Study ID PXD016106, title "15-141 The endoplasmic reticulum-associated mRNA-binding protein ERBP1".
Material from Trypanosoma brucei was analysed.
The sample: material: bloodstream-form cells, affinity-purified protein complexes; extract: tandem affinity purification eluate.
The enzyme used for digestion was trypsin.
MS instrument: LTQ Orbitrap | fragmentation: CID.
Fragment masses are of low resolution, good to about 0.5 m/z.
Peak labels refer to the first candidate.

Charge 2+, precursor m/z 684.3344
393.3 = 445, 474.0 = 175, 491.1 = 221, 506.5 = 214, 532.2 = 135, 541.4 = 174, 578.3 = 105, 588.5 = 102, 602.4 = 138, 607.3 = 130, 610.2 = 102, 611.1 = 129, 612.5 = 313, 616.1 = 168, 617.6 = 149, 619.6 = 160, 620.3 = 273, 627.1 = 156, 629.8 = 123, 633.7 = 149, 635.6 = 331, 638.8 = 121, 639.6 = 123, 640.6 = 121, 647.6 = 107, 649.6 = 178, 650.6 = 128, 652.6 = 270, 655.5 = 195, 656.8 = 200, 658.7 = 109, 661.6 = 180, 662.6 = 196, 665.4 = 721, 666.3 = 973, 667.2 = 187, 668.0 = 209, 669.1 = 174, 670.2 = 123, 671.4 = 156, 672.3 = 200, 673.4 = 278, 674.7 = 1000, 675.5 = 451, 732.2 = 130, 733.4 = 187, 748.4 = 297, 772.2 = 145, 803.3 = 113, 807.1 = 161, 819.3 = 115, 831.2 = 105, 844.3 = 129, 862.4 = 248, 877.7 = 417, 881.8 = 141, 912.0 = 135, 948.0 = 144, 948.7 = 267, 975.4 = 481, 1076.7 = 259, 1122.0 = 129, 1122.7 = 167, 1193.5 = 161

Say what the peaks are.
393.3 y(3) +FAR | 506.5 y(4) +I | 635.6 y(5) +E | 748.4 y(6) +I | 877.7 y(7) +E | 948.7 y(8) +A | 1076.7 y(9) +Q | 612.5 y(10)++ +M[Oxidation] | 491.1 b(5) | 620.3 b(6) +E | 733.4 b(7) +I | 862.4 b(8) +E | 975.4 b(9) +I | 1122.7 b(10) +F | 1193.5 b(11) +A

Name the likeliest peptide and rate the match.
- SGM[Oxidation]QAEIEIFAR, probability 99%

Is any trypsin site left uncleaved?
No missed sites.

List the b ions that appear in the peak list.
b5, b6, b7, b8, b9, b10 and b11.